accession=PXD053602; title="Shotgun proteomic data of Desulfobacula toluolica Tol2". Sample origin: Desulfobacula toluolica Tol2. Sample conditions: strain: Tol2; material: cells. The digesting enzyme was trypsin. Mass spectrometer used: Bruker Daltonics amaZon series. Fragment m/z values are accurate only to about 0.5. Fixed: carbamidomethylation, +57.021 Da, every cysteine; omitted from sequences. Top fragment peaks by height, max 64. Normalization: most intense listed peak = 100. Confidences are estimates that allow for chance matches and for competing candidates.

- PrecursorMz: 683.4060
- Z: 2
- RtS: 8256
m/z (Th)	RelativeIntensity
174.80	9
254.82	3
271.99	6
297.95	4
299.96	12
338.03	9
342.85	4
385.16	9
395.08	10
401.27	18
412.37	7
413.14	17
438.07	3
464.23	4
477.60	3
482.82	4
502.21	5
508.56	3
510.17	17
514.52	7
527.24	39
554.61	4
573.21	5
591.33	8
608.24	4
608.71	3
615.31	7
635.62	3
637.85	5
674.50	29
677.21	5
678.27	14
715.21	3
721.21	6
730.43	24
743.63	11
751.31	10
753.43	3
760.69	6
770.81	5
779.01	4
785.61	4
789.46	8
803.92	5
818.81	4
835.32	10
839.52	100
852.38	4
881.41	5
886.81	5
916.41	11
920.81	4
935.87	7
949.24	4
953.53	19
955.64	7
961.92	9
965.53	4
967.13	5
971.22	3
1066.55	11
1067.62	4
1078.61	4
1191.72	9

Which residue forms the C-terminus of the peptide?
Arginine, written R.

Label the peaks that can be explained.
{"y3": 401.27, "y7": 839.52, "y8": 953.53, "y9": 1066.55, "y10++": 591.33, "b3": 299.96, "b4": 413.14, "b5": 527.24, "b8": 852.38, "b9": 965.53, "b10": 1078.61, "b11": 1191.72, "b4-H2O": 395.08, "b5-NH3": 510.17, "b7-H2O": 721.21, "b8-NH3": 835.32, "a4": 385.16, "precursor-H2O++": 674.50, "y9 iso1": 1067.62}

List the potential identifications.
1. IADLNPDLILIR | very high, 99%

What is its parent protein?
ABC transporter, periplasmic binding protein (TOL2_C26720, K0NHP0), residues 127 to 138.

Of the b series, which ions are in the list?
b3, b4, b5, b8, b9, b10 and b11.